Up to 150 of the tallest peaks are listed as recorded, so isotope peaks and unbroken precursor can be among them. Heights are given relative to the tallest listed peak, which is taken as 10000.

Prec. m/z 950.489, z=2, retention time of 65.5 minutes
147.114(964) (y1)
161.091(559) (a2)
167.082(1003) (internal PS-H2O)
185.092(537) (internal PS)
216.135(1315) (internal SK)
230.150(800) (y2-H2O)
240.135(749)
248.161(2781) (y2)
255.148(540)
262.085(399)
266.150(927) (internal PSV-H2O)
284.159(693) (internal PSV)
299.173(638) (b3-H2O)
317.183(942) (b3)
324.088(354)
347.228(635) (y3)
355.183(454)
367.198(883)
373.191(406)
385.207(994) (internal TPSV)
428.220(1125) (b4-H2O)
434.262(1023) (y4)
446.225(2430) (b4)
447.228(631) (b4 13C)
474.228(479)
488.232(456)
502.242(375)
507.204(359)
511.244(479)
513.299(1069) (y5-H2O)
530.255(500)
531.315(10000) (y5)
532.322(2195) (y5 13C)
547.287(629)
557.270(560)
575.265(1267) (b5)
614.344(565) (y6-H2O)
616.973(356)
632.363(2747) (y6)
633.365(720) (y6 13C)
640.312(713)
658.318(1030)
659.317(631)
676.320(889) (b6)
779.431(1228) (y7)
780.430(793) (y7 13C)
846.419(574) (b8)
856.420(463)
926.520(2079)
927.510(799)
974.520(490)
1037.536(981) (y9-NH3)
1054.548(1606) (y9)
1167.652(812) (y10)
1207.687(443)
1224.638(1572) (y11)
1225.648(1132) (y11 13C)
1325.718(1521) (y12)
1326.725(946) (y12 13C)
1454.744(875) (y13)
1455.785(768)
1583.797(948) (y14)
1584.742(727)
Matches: {"TSKEETGIQFFTPSVTK": "secure"}
PTMs: none
Chemical formula: C85H134N20O29
Calculated monoisotopic mass: 1898.9626 Da
Cleavages seen: 13 of 16

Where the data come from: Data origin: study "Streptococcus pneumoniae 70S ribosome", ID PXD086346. The biological source of the sample is Streptococcus pneumoniae TIGR4. Sample conditions: strain: TIGR4; material: purified 70S ribosome; genotype: wild type; extract: in-gel trypsin digest, three gel slices. The protease here was trypsin. MS used: Q Exactive HF.